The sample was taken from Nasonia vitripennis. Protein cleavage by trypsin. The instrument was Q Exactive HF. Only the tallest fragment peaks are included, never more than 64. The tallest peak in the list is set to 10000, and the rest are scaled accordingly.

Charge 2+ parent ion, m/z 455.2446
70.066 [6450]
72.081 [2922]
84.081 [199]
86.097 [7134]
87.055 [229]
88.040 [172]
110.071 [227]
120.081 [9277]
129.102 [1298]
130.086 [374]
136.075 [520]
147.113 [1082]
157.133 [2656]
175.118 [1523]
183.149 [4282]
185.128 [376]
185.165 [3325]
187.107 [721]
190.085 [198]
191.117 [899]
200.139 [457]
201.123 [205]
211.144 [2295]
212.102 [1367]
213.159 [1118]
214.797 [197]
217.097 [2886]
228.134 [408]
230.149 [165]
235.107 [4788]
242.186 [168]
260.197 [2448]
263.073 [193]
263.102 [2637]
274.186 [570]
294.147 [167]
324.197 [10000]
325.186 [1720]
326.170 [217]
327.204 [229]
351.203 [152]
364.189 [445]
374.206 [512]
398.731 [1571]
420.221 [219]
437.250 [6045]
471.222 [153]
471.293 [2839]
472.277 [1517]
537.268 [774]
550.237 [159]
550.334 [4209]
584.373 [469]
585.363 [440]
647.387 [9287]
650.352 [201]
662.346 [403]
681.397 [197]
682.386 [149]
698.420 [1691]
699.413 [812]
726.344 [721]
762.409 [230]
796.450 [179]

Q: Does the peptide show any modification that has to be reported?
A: None to report.

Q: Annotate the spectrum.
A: 175.118 is y1 | 274.186 is y2 | 437.250 is y3 | 550.334 is y4 | 647.387 is y5 | 324.197 is y5^2+ | 762.409 is y6 | 263.102 is b2 | 420.221 is y3-NH3 | 235.107 is a2 | 183.149 is PL-CO internal | 211.144 is PL internal | 326.170 is DPL internal | 374.206 is PLY internal | 70.066 is immonium P | 72.081 is immonium V | 86.097 is immonium L/I | 88.040 is immonium D | 120.081 is immonium F | 136.075 is immonium Y

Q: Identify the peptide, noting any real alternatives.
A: FDPLYVR (firm, 99%)
Probably co-isolated: VLNLPNIK (2+, m/z 455.79): 147.113 is y1 | 213.159 is b2 | 260.197 is y2 | 327.204 is b3 | 471.293 is y4 | 584.373 is y5 | 698.420 is y6